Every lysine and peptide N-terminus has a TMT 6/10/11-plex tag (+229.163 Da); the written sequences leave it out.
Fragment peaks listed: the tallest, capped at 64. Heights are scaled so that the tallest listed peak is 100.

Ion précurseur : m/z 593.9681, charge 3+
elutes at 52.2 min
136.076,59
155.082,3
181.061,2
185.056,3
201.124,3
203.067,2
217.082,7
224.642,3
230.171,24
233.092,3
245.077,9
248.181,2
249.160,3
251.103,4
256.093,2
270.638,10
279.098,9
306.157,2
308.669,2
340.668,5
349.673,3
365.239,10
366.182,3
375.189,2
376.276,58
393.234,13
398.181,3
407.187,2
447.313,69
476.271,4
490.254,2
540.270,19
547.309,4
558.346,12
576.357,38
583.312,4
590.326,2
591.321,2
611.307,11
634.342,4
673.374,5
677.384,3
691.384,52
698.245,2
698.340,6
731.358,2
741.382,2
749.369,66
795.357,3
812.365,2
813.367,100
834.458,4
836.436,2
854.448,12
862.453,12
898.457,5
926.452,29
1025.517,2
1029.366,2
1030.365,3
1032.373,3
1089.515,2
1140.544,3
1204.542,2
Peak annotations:
813.367 b5
447.313 y2
749.369 b5-CH4SO
136.076 imm Y
376.276 y1
691.384 y4
576.357 y3
926.452 b6
230.171 intact tag
540.270 b2
393.234 b1
862.453 b6-CH4SO
854.448 y5
558.346 y3-H2O
611.307 b3
365.239 a1
279.098 YD internal
245.077 DE internal
217.082 DE-CO internal
698.340 b4
673.374 y4-H2O
898.457 a6
476.271 b2-CH4SO
251.103 YD-CO internal
634.342 b4-CH4SO
583.312 a3
547.309 b3-CH4SO
185.056 SD-H2O internal
795.357 b5-H2O
1140.544 b8-CH4SO
836.436 y5-H2O
1025.517 b7-CH4SO
203.067 SD internal
1089.515 b7
1204.542 b8
Putative IDs:
- YM[Oxidation]ASDLYDEAK	very strong
Mass error: +1.2 ppm
Intensity explained: 89%
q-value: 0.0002
Order taken from the database: none

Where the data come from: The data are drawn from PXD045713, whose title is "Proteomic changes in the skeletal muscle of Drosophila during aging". The sample was obtained from Drosophila melanogaster. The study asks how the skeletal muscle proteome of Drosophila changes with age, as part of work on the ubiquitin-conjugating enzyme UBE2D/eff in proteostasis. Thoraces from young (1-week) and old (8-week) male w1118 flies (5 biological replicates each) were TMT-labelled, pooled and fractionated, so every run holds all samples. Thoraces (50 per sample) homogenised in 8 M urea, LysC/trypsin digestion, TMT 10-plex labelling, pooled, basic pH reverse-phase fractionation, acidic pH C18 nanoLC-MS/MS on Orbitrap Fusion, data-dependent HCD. Sample conditions: run type: fraction series; strain: w1118; material: thorax (skeletal muscle), male; mixed conditions: age 1 week and 8 weeks; fraction: 13. Peptides were produced with trypsin as the protease. The fragmentation method was HCD, and the measurements were made on Orbitrap Fusion.